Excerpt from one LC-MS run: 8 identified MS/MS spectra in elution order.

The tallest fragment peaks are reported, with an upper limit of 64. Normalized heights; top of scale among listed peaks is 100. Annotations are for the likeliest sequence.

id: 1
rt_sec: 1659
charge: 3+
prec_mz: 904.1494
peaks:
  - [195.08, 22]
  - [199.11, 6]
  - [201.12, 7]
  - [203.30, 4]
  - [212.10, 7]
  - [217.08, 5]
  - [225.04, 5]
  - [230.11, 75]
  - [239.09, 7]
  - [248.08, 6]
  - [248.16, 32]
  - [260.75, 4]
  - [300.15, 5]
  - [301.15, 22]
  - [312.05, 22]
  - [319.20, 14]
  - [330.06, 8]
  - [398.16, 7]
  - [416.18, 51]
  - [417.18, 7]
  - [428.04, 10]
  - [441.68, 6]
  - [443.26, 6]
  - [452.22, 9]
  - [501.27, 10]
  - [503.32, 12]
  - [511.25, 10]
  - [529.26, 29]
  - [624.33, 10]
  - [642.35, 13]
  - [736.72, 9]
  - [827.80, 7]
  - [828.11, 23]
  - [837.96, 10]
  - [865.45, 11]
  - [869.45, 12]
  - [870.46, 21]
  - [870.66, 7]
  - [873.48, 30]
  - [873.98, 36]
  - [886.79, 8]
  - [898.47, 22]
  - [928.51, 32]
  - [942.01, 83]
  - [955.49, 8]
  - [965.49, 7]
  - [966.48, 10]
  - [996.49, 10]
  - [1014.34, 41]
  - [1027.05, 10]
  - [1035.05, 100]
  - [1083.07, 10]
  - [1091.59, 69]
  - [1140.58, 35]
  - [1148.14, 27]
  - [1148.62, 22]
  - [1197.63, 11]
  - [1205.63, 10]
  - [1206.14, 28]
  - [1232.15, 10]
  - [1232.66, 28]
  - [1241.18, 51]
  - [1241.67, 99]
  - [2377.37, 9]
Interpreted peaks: 212.10 b2-H2O, 230.11 b2, 248.16 y2, 300.15 internal ADI, 301.15 b3, 319.20 y3, 398.16 b4-H2O, 416.18 b4, 501.27 a5, 503.32 y5, 511.25 b5-H2O, 529.26 b5, 624.33 b6-H2O, 642.35 b6, 837.96 y15++, 873.48 y16++, 873.98 y16++ isotope, 898.47 parent-NH3+++, 928.51 y9, 942.01 y17++, 965.49 b8, 1035.05 y18++, 1083.07 y19-NH3++, 1091.59 y19++, 1148.14 y20++, 1205.63 y21++, 1232.15 b22++, 1232.66 y22-NH3++, 1241.18 y22++
Best candidate: TQADILWHASNLYRLPAQEALATK [0.99]
Precursor error: +0.9 ppm
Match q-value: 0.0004
Species: Caulobacter vibrioides
Measured neutral mass: 2709.426 Da
Residues the ladder does not order: T1-Q2, S10-L15, P16-E19, A20-L21, T23-K24

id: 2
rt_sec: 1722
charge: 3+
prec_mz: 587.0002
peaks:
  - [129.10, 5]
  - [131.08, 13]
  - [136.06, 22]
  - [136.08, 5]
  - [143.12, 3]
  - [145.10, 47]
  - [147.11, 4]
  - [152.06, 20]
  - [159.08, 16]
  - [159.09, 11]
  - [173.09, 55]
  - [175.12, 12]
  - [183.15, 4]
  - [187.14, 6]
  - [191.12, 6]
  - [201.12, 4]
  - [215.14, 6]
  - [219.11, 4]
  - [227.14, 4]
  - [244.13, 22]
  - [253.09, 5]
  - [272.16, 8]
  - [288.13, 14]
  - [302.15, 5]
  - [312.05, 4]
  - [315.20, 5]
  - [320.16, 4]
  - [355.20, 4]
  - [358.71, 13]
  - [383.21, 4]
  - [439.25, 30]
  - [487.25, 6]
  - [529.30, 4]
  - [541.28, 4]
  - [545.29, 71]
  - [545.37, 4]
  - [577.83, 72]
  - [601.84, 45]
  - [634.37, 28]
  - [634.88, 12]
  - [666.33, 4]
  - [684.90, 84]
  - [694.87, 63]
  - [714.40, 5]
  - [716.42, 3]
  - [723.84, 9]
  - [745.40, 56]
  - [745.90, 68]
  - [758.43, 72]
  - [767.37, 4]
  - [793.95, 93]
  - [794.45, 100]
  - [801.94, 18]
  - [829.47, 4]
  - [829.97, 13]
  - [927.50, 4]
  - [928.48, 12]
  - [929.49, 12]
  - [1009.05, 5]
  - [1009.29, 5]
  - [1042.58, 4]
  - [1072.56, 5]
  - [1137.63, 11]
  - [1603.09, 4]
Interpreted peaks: 145.10 a2, 173.09 b2, 175.12 y1, 187.14 internal TL-CO, 191.12 internal AF-CO, 215.14 internal TL, 219.11 internal AF, 244.13 b3, 302.15 y3-NH3, 320.16 internal AFT, 358.71 y6++, 439.25 internal PLID, 577.83 y10++, 634.37 y11++, 684.90 y12++, 716.42 y6, 758.43 y13++, 793.95 y14++, 794.45 y14++ isotope, 829.47 y15++, 927.50 y8-NH3, 1137.63 y10-NH3
Best candidate: TAAFTLPLIDRLQSGR [0.99]
Precursor error: -0.0 ppm
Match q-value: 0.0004
Species: Caulobacter vibrioides
Measured neutral mass: 1757.979 Da
Residues the ladder does not order: P7-D10, R11-G15

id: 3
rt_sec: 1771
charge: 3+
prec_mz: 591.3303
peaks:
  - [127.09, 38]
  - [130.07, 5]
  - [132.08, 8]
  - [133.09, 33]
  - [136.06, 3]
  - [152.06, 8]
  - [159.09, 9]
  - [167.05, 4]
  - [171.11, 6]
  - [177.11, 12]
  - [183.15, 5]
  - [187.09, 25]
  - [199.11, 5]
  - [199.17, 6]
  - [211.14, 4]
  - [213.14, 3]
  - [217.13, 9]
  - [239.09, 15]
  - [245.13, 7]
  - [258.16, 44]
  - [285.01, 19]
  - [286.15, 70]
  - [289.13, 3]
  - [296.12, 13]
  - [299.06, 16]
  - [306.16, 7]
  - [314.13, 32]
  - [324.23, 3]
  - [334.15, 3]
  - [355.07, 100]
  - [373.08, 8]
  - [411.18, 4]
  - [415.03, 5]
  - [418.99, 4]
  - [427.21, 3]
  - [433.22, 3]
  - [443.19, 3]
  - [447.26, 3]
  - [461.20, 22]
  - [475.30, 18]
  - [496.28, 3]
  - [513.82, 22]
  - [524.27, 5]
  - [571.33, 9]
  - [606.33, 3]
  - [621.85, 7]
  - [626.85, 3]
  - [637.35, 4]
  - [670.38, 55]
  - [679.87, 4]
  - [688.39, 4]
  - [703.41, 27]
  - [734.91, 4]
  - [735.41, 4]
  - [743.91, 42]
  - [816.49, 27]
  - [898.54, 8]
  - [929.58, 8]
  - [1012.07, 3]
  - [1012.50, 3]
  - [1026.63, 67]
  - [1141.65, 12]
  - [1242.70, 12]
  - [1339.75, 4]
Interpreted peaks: 159.09 Imm-W, 171.11 internal PT-CO, 183.15 internal PI-CO, 199.11 internal PT, 211.14 internal PI, 217.13 internal FP-CO, 245.13 internal FP, 258.16 a2, 286.15 b2, 296.12 internal PTD-H2O, 306.16 internal WF-CO, 314.13 internal PTD, 324.23 internal PIL, 334.15 internal WF, 411.18 internal PTDP, 427.21 internal TDPI, 433.22 b3, 447.26 y12+++, 461.20 internal FPTD, 475.30 y4, 496.28 y13+++, 513.82 y9++, 571.33 y10++, 621.85 y11++, 637.35 internal PTDPIL, 670.38 y12++, 703.41 y6, 734.91 y13-H2O++, 735.41 y13-NH3++, 743.91 y13++, 816.49 y7, 929.58 y8, 1026.63 y9, 1141.65 y10, 1242.70 y11, 1339.75 y12
Best candidate: VWFPTDPILLDTARK [0.99]
Precursor error: +1.2 ppm
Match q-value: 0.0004
Species: Caulobacter vibrioides
Measured neutral mass: 1770.969 Da
Residues the ladder does not order: V1-W2, L10-D11, T12-K15

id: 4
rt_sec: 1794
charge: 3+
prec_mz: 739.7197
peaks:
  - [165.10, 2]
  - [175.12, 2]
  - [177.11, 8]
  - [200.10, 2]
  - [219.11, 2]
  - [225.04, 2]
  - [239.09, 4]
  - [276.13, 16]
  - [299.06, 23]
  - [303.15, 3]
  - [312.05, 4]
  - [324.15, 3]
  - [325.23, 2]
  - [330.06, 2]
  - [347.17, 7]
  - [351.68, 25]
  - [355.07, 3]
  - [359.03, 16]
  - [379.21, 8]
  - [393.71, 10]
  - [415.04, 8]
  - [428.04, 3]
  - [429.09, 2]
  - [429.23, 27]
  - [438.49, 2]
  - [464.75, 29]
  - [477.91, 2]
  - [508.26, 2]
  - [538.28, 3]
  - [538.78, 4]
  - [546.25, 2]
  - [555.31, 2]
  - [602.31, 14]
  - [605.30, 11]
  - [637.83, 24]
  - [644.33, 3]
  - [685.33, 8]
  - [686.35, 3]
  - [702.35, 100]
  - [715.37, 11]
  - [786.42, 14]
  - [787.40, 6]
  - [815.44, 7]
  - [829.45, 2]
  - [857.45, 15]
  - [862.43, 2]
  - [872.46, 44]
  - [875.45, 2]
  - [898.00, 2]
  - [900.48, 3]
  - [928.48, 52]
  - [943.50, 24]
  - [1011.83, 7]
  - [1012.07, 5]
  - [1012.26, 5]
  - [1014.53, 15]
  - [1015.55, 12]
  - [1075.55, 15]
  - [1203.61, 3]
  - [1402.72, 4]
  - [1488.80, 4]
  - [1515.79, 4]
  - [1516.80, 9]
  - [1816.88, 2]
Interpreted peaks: 175.12 y1, 200.10 internal QA, 219.11 internal AF, 276.13 internal FQ, 303.15 y5++, 324.15 internal PPE, 347.17 internal AFQ, 351.68 y6++, 379.21 y3, 393.71 b8++, 429.23 b9++, 464.75 b10++, 538.28 b11++, 538.78 b11++ isotope, 602.31 b12++, 605.30 y5, 637.83 b13++, 644.33 b6, 685.33 y6-NH3, 702.35 y6, 715.37 b7, 786.42 b8, 787.40 y16++, 815.44 y7, 829.45 a9, 857.45 b9, 872.46 y8, 900.48 a10, 928.48 b10, 943.50 y9, 1014.53 y10, 1075.55 b11, 1203.61 b12, 1402.72 b15, 1515.79 b16
Best candidate: RSLSEAAAAAFQAAGLPPEFGR [0.99]
Precursor error: +1.6 ppm
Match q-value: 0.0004
Species: Caulobacter vibrioides
Measured neutral mass: 2216.137 Da
Residues the ladder does not order: R1-A6, P18-E19, F20-G21

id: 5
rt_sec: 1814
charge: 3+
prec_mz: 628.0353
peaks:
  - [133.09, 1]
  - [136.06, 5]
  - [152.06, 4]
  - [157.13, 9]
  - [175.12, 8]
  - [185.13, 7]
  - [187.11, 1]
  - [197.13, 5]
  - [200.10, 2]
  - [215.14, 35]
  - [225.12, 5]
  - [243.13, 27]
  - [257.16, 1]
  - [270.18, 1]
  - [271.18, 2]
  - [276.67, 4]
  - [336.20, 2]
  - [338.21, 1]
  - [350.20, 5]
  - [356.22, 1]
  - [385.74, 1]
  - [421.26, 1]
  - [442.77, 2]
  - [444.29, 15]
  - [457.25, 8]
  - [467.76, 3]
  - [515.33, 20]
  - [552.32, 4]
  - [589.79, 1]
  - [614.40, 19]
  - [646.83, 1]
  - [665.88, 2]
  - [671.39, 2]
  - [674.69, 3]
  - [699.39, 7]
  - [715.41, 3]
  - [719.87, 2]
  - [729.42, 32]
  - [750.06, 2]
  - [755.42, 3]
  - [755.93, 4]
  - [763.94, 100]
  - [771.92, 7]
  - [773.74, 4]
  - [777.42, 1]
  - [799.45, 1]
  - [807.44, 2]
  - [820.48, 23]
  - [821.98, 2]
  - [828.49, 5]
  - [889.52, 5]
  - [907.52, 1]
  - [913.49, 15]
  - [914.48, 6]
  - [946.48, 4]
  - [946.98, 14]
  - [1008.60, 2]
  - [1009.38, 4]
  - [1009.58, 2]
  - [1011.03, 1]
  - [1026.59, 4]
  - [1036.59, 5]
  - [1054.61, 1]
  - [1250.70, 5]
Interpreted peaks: 175.12 y1, 215.14 a2, 225.12 b2-H2O, 243.13 b2, 257.16 y2-NH3, 270.18 internal GLV, 338.21 b3-H2O, 356.22 b3, 444.29 y4, 515.33 y5, 552.32 internal PARIN, 614.40 y6, 699.39 internal PARINF, 715.41 y13++, 729.42 y7, 755.42 y14-NH3++, 755.93 y14-NH3++ isotope, 763.94 y14++, 820.48 y15++, 828.49 y8, 889.52 b8-H2O, 1036.59 b9-H2O, 1054.61 b9, 1250.70 b11-H2O
Best candidate: EIIPARINFVDVAGLVR [0.99]
Precursor error: +0.2 ppm
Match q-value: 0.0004
Species: Caulobacter vibrioides
Measured neutral mass: 1881.084 Da
Residues the ladder does not order: E1-I2, A5-F9, G14-V16

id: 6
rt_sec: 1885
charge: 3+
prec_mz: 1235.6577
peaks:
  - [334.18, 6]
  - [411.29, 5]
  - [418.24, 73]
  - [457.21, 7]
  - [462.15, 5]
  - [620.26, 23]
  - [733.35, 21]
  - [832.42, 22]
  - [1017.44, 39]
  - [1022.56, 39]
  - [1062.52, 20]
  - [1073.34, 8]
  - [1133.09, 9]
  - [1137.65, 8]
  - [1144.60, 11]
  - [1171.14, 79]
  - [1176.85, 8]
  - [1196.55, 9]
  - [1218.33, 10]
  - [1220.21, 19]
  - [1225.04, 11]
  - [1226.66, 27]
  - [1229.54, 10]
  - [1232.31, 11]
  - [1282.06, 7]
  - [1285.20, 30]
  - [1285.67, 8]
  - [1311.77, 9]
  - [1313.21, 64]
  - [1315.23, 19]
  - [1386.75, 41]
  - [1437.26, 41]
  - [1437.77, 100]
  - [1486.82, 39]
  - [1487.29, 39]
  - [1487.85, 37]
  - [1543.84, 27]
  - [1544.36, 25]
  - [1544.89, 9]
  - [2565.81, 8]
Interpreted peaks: 334.18 internal GYI, 418.24 y4, 457.21 b5, 620.26 b6, 733.35 b7, 832.42 b8, 1022.56 y20++, 1062.52 b10-H2O, 1171.14 y23++, 1226.66 y24-NH3++, 1313.21 y26++, 1386.75 y27++, 1437.26 y28++, 1437.77 y28++ isotope, 1486.82 y29++
Best candidate: AAEQGYIVTFGVQPTVPATGFGYIRPGAPLLDGSVR [0.90]
Precursor error: +4.1 ppm
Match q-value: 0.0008
Species: Caulobacter vibrioides
Measured neutral mass: 3703.951 Da
Residues the ladder does not order: A1-G5, G11-Q13, P14-V16, P17-D32, G33-R36

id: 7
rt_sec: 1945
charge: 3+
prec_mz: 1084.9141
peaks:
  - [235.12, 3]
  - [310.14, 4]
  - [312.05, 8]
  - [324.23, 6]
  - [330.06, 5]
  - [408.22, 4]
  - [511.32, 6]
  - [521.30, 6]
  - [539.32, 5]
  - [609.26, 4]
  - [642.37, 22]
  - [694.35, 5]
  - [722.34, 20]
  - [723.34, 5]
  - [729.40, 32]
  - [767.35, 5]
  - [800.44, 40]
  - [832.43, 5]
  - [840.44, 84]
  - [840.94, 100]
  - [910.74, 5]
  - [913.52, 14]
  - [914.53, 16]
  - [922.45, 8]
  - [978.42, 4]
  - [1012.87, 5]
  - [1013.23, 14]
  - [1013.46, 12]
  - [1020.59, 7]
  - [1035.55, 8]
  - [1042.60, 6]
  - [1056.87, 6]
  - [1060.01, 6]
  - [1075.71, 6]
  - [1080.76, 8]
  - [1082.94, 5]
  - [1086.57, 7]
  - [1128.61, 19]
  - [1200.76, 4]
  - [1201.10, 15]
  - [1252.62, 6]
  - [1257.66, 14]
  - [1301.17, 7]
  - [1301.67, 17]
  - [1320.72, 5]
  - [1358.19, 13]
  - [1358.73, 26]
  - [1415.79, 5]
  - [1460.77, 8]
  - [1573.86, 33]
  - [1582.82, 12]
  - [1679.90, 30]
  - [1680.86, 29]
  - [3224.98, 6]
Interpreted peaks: 310.14 internal PPD, 324.23 internal PLI, 408.22 b5-H2O, 511.32 a6, 539.32 b6, 609.26 internal PHTGTD, 642.37 y5, 729.40 y6, 800.44 y7, 840.44 y15++, 840.94 y15++ isotope, 913.52 y8, 1128.61 y10, 1201.10 y22++, 1257.66 y11, 1301.17 y24++, 1301.67 y24++ isotope, 1460.77 b15, 1573.86 b16, 1582.82 y14
Best candidate: GSAPLIISLPHTGTDIPPDIESQLASPWLAR [0.90]
Precursor error: +0.4 ppm
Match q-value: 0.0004
Species: Caulobacter vibrioides
Measured neutral mass: 3251.720 Da
Residues the ladder does not order: G1-I6, S8-L9, P10-D15, P18-I20, S22-Q23, P27-R31

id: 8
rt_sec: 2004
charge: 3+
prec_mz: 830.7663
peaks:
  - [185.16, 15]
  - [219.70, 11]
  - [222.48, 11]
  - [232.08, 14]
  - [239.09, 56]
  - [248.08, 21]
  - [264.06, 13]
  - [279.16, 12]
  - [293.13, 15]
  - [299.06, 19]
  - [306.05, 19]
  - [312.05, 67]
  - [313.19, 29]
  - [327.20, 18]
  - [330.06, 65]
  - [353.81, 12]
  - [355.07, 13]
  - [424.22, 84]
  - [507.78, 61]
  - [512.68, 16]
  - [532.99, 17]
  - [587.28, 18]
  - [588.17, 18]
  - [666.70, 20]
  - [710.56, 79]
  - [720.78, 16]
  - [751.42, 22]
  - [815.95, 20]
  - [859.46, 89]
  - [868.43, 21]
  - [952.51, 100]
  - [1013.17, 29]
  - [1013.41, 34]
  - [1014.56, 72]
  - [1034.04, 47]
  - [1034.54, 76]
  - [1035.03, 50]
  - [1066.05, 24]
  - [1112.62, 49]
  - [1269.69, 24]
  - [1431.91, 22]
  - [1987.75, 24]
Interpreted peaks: 313.19 internal ALQ, 424.22 b4, 587.28 b5, 751.42 y12++, 815.95 y13++, 859.46 y14++, 952.51 y16++, 1034.04 y17++, 1034.54 y17++ isotope
Best candidate: (pyro)-QALQYSVSEGYLPLRQWIAER [0.90]
Precursor error: +2.7 ppm
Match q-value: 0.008
Species: Caulobacter vibrioides
Measured neutral mass: 2489.277 Da
Residues the ladder does not order: Q1-Q4, S6-V7, G10-R21

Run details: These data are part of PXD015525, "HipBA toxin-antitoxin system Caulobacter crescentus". Sample from Caulobacter vibrioides NA1000. The study examines three hipBA toxin-antitoxin modules in Caulobacter crescentus and their role in antibiotic persistence and phosphorylation of aminoacyl-tRNA synthetases. These runs are an initial phosphoproteome of unstressed wild-type NA1000 in exponential growth, analysed as strong cation exchange fractions enriched for phosphopeptides. Cells lysed by pressure disruption, TCA/acetone protein precipitation, Lys-C/trypsin digestion, SCX fractionation, Fe-IMAC phosphopeptide enrichment; nano-LC C18 reversed phase, Q Exactive data-dependent MS/MS, positive mode. Recorded for this sample: strain: NA1000; material: cells; genotype: wild type; time: exponential phase; medium: PYE; extract: SCX fraction, IMAC phosphopeptide enrichment. Protein cleavage by trypsin. Instrument: Q Exactive; fragmentation: HCD.